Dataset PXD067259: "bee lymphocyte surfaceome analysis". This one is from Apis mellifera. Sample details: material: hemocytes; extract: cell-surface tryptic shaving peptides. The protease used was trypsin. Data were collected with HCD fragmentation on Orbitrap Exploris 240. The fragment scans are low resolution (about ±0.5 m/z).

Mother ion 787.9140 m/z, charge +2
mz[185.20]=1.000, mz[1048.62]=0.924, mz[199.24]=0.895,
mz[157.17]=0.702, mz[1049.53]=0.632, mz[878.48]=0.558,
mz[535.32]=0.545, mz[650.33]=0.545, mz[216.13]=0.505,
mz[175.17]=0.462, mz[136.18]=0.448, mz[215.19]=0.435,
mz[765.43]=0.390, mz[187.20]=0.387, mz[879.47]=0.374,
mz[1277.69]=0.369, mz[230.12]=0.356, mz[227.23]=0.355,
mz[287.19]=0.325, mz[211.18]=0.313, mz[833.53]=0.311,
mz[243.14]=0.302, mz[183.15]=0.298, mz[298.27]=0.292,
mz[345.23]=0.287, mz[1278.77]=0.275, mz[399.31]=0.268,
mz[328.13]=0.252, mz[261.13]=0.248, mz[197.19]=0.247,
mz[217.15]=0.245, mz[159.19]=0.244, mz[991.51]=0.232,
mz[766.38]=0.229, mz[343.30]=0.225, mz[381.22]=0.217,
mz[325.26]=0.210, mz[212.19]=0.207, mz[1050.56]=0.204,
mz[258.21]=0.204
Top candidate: ALITQGILDDMTQR
Confidence: 0.99
Mods: none; Precursor mass error: +0.0 ppm; Explained intensity: 52%; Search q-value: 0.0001; Source protein: UDP-N-acetylglucosamine diphosphorylase (551964, A0A7M7R8U1); Precursor neutral mass: 1573.813 Da
Fragment assignments:
175.17 → y1+
535.32 → y4+
650.33 → y5+
765.43 → y6+
878.48 → y7+
991.51 → y8+
1048.62 → y9+
1277.69 → y11+
185.20 → b2+
298.27 → b3+
399.31 → b4+
381.22 → b4-H2O+
157.17 → a2+
766.38 → y6+ 13C
879.47 → y7+ 13C
1049.53 → y9+ 13C
1278.77 → y11+ 13C